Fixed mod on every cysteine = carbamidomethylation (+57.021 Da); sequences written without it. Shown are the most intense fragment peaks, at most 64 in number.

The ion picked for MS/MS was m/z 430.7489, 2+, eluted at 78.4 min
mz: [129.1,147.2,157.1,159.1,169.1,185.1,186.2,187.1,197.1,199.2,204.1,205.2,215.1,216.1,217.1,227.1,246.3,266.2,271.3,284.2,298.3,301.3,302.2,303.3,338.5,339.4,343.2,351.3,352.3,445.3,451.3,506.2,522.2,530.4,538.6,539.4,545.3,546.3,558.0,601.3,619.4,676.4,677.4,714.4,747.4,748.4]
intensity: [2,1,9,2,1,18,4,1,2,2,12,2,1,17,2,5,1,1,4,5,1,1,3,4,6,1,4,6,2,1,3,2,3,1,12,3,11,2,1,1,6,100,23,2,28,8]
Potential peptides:
1. IAMELGVK 99%
Calculated mass: 859.4837 Da; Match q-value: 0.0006; Protein match: Oxidoreductase (B9G79_11355, A0A1Z3N9M5); Taxon: Bdellovibrio bacteriovorus; Precursor neutral mass: 859.483 Da; Order taken from the database: E4-L5, G6-V7
Ions assigned: 676.4 is y6; 747.4 is y7; 677.4 is y6 isotope; 185.1 is b2; 545.3 is y5; 157.1 is a2; 748.4 is y7 isotope; 303.3 is y3; 546.3 is y5 isotope; 129.1 is y1-H2O; 714.4 is b7

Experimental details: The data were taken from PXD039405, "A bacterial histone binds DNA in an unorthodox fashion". Sample details: organism: Bdellovibrio bacteriovorus; material: cells; extract: sucrose gradient top fraction (soluble cytosolic proteins); method: LTQ Orbitrap Velos, CID, 120 min stepped gradient. The digest was prepared with trypsin. The peptide ions were fragmented by CID. Fragment m/z values are accurate only to about 0.5.